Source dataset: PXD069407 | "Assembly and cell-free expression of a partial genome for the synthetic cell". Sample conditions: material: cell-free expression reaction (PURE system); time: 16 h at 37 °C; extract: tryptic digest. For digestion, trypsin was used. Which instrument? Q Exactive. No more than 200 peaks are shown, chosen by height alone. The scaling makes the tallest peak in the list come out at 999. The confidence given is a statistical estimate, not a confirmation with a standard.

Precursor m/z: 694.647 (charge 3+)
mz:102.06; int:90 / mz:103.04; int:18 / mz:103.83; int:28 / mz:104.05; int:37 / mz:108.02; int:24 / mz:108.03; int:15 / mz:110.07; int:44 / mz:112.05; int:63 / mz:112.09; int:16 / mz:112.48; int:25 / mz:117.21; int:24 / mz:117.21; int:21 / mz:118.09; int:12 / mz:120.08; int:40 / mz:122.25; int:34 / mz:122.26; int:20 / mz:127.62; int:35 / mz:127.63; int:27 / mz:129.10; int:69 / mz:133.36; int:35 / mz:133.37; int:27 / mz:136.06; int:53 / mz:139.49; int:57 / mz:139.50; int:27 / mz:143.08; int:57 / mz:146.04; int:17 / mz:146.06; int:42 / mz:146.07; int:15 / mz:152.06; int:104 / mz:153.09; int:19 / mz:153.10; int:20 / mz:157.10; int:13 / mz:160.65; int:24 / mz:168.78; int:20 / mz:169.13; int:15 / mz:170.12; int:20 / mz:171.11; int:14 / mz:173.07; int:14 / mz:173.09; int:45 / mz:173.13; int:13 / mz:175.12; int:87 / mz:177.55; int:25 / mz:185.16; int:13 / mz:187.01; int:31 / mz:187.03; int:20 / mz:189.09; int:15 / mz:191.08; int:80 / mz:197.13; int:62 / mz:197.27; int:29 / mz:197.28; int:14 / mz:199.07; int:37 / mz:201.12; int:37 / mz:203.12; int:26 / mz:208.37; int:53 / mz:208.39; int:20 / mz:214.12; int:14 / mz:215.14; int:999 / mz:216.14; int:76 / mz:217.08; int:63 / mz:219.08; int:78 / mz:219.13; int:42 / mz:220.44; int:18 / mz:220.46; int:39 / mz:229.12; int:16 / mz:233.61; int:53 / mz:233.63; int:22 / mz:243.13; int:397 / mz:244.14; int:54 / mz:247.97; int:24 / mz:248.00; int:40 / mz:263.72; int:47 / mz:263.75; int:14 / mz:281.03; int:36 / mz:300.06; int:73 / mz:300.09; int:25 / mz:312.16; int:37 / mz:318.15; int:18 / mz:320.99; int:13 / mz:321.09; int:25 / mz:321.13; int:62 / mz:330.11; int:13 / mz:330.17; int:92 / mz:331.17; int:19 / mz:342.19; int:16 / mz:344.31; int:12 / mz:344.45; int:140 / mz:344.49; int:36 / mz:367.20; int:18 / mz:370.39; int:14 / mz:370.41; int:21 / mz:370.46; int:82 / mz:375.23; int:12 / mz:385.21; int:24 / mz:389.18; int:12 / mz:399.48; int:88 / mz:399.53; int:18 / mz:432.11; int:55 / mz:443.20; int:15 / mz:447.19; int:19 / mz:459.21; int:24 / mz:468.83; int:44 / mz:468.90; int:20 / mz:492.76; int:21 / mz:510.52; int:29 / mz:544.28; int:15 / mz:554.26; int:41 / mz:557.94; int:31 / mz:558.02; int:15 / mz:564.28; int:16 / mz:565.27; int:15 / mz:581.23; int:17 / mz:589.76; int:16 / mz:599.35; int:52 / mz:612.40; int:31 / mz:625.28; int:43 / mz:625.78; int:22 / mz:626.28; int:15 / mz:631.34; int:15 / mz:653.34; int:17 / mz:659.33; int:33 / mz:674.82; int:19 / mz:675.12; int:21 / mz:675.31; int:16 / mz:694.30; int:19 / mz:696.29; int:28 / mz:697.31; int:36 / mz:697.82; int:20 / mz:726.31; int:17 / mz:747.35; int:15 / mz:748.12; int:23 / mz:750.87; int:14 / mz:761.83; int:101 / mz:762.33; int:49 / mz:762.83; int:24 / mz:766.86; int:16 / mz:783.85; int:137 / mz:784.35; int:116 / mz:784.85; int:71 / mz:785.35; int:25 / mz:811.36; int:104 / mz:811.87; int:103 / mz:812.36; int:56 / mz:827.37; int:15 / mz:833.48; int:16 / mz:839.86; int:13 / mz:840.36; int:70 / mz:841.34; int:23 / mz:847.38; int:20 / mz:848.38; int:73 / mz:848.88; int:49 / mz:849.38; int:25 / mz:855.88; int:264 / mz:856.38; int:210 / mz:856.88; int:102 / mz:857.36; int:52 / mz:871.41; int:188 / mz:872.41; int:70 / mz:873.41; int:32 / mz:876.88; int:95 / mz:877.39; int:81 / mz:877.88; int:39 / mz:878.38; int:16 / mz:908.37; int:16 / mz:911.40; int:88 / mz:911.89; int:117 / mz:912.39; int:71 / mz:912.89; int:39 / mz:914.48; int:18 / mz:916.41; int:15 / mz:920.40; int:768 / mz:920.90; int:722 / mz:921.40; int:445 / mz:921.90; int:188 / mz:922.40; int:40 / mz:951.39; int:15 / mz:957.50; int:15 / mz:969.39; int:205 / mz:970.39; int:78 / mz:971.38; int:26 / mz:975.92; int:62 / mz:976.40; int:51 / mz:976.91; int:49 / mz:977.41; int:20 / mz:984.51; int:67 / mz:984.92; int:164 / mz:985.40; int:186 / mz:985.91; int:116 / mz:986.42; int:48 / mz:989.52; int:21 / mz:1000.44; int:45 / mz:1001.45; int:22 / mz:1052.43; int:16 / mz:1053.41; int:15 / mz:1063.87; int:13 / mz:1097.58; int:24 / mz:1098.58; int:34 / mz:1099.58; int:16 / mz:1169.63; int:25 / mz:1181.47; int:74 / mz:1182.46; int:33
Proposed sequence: IESMVANRPDWC[+305.0682]ISR
Assignment confidence: fairly high
Modifications: glutathionylation on C12 | Elemental formula: C85H136N26O29S3 | Monoisotopic mass: 2080.9129 Da | Explained intensity: 52% | Bonds covered: 10 of 14 | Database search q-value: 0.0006 | Source protein: Isoleucine--tRNA ligase (ileS, Q8XA49) | Stretches of unproven order: N7-R8, P9-D10, W11-C12, I13-S14
Matched peaks:
215.14	a2
920.40	y13++
920.90	y13++ 13C
921.40	y13++ 13C2
243.13	b2
969.39	y5
921.90	y13++ 13C3
984.92	y14++
911.89	y13-NH3++
811.36	y11++
811.87	y11++ 13C
761.83	y10++
876.88	y12++
330.17	b3
102.06	imm. E
911.40	y13-H2O++
175.12	y1
877.39	y12++ 13C
191.08	int(SM-CO)
219.08	int(SM)
970.39	y5 13C
216.14	a2 13C
1181.47	y7
912.39	y13-NH3++ 13C
217.08	int(ES)
975.92	y14-H2O++
812.36	y11++ 13C2
244.14	b2 13C
976.40	y14-NH3++
762.33	y10++ 13C
976.91	y14-NH3++ 13C
912.89	y13-NH3++ 13C2
201.12	int(IS)
104.05	imm. M
199.07	int(ES-H2O)
312.16	b3-H2O
762.83	y10++ 13C2
977.41	y14-NH3++ 13C2
447.19	int(ESMV)
331.17	b3 13C
318.15	int(SMV)
726.31	y9++
112.09	imm. R-NH3
342.19	int(ANR)
189.09	int(ES-CO)
443.20	b4-H2O
951.39	y5-H2O
171.11	int(VA)
173.13	int(IS-CO)
375.23	y3
389.18	int(SMVA)